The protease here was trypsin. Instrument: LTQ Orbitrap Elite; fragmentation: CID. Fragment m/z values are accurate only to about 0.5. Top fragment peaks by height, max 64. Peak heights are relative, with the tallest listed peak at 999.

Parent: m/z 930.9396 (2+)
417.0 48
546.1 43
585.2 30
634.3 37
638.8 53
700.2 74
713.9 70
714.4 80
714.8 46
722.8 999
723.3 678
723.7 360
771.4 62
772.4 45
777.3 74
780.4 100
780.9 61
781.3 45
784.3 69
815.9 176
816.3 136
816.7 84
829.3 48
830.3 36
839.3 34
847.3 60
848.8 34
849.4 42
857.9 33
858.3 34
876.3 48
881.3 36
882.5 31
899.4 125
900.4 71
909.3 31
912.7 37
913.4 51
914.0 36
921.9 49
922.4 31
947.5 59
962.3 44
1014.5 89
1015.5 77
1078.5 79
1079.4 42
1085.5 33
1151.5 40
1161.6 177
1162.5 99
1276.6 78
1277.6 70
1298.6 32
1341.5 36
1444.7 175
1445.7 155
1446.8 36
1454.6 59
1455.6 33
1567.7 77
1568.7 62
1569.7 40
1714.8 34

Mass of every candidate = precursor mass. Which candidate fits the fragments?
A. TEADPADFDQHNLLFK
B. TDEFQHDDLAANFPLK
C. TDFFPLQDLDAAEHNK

Answer: A
Matching b and y ions: 22 for A, 2 for B and 4 for C.

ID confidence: 99%
Fragment annotation:
* 634.3 = y5
* 771.4 = y6 +H
* 899.4 = y7 +Q
* 1014.5 = y8 +D
* 1161.6 = y9 +F
* 1276.6 = y10 +D
* 638.8 = y10^2
* 1444.7 = y12 +PA
* 722.8 = y12^2
* 780.4 = y13^2 +D
* 815.9 = y14^2 +A
* 417.0 = b4
* 585.2 = b6 +PA
* 700.2 = b7 +D
* 847.3 = b8 +F
* 962.3 = b9 +D
* 1341.5 = b12 +QHN
* 1454.6 = b13 +L
* 1567.7 = b14 +L
* 1714.8 = b15 +F
* 829.3 = b8-H2O
* 921.9 = prec-H2O^2
* 900.4 = y7 M+1
* 1162.5 = y9 M+1
* 1277.6 = y10 M+1
* 1445.7 = y12 M+1
* 1455.6 = b13 M+1
* 1568.7 = b14 M+1